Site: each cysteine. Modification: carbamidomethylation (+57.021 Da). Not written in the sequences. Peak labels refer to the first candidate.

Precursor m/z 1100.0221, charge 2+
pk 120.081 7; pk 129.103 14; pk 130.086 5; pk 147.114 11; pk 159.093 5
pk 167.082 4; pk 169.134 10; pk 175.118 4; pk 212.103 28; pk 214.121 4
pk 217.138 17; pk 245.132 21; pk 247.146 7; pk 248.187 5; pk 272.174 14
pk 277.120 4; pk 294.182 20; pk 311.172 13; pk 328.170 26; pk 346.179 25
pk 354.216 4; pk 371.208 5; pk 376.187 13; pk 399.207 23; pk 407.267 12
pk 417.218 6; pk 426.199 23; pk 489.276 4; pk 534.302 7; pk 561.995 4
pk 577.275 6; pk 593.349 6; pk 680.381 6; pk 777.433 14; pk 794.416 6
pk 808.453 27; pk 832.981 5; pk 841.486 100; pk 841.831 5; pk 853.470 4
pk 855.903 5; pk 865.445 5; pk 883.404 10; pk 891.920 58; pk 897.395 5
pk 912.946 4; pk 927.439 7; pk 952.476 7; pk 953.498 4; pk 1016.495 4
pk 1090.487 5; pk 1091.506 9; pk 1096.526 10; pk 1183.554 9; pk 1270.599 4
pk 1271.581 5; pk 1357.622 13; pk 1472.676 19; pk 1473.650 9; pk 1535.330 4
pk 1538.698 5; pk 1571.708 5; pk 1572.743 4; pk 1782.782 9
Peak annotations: 891.920 y17++, 212.103 internal PN, 328.170 b3-H2O, 346.179 b3, 399.207 b4-H2O, 426.199 internal PNVD, 245.132 b2, 294.182 y2, 1472.676 y14, 217.138 a2, 129.103 y1-H2O, 311.172 internal PNV, 1357.622 y13, 407.267 y3, 147.114 y1, 1096.526 y10, 883.404 y17-NH3++, 1091.506 precursor-NH3++, 1183.554 y11, 952.476 y8, 120.081 Imm-F, 927.439 y18++, 794.416 y6, 417.218 b4, 593.349 y4, 680.381 y5, 865.445 y7, 130.086 y1-NH3, 159.093 Imm-W, 1571.708 y15, 1270.599 y12, 214.121 internal NV
Sequences that fit:
1. LMTAPNVDSSSGSSANSWLFK - 0.99
Chemical formula: C95H147N25O33S
Matched intensity: 58%
Bonds covered: 17 of 20
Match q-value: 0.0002
Precursor neutral mass: 2198.030 Da

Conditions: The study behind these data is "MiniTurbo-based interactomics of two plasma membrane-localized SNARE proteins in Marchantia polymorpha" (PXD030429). Species sampled: Marchantia polymorpha. The peptides result from digestion with trypsin. The peptide ions were fragmented by HCD; the mass spectrometer was Q Exactive.